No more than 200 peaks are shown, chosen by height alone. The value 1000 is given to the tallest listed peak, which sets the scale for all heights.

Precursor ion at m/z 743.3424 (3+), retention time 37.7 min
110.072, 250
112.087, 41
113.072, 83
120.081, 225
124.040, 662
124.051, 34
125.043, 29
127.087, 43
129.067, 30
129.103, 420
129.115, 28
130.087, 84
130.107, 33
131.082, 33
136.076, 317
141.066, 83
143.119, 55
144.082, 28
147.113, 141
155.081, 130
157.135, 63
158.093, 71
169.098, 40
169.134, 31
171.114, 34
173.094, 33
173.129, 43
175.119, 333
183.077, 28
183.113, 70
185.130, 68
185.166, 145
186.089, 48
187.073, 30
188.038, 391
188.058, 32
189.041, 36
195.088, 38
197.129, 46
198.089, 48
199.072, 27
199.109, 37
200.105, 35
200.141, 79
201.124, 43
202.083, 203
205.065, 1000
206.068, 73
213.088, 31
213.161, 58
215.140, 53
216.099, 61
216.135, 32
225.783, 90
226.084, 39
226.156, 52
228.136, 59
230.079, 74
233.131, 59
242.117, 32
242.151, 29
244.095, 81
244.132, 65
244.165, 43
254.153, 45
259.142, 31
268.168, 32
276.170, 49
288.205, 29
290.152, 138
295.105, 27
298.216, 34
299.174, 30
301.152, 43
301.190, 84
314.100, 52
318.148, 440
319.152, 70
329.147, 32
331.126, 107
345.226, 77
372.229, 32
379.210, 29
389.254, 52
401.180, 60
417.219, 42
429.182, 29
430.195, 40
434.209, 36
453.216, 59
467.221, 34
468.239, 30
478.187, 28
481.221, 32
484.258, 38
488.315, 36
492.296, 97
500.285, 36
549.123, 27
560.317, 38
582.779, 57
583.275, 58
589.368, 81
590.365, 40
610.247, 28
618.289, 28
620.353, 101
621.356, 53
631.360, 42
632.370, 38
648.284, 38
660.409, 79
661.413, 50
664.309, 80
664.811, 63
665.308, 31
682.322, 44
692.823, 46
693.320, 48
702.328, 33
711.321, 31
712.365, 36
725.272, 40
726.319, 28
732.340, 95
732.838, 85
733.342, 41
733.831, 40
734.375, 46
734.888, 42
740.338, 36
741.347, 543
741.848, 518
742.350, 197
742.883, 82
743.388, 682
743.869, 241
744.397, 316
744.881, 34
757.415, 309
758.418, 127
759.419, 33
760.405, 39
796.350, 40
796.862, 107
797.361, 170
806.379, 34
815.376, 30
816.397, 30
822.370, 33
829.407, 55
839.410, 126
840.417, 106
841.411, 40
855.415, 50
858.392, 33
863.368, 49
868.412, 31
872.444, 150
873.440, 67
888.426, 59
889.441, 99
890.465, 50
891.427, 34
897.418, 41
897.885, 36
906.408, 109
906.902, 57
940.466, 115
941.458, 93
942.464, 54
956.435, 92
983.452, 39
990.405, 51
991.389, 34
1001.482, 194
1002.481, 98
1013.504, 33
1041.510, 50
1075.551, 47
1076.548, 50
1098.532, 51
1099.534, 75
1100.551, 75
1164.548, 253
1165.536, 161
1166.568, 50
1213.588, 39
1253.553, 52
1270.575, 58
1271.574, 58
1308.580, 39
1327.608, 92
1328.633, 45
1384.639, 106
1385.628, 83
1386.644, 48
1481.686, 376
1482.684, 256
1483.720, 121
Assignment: GM(ox)IVSNEPGYYEDHQFGIR (confidence 0.99)
Mods: oxidation on M2
Monoisotopic mass: 2227.0004 Da
Error: +2.2 ppm
Explained intensity: 50%
Measured neutral mass: 2227.005 Da
Ion assignments:
  175.119 y1
  288.205 y2
  345.226 y3
  492.296 y4
  620.353 y5
  757.415 y6
  379.210 y6²⁺
  872.444 y7
  1001.482 y8
  1164.548 y9
  582.779 y9²⁺
  1327.608 y10
  664.309 y10²⁺
  1384.639 y11
  692.823 y11²⁺
  1481.686 y12
  741.347 y12²⁺
  906.408 y15²⁺
  205.065 b2
  318.148 b3
  417.219 b4
  618.289 b6
  158.093 y1-NH3
  855.415 y7-NH3
  732.340 y12-H2O²⁺
  796.862 y13-H2O²⁺
  797.361 y13-NH3²⁺
  897.885 y15-NH3²⁺
  141.066 b2-CH4SO
  254.153 b3-CH4SO
  290.152 a3
  127.087 internal PG-CO
  143.119 internal GI-CO
  155.081 internal PG
  171.114 internal GI
  185.166 internal IV-CO
  202.083 internal SN
  213.161 internal IV
  216.099 internal NE-CO
  226.084 internal NE-H2O
  244.095 internal NE
  301.152 internal VSN
  331.126 internal SNE
  430.195 internal VSNE
  110.072 immonium H
  112.087 immonium R-NH3
  120.081 immonium F
  129.115 immonium R
  136.076 immonium Y
  206.068 b2 isotope
  319.152 b3 isotope
  583.275 y9²⁺ isotope
  621.356 y5 isotope
  664.811 y10²⁺ isotope
  665.308 y10²⁺ 2nd isotope
  693.320 y11²⁺ isotope
  732.838 y12-H2O²⁺ isotope
  733.342 y12-H2O²⁺ 2nd isotope
  741.848 y12²⁺ isotope
  742.350 y12²⁺ 2nd isotope
  758.418 y6 isotope
  759.419 y6 2nd isotope
  873.440 y7 isotope
  906.902 y15²⁺ isotope
  1002.481 y8 isotope
  1482.684 y12 isotope

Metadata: The proteins had been digested by trypsin. The data were collected using HCD fragmentation.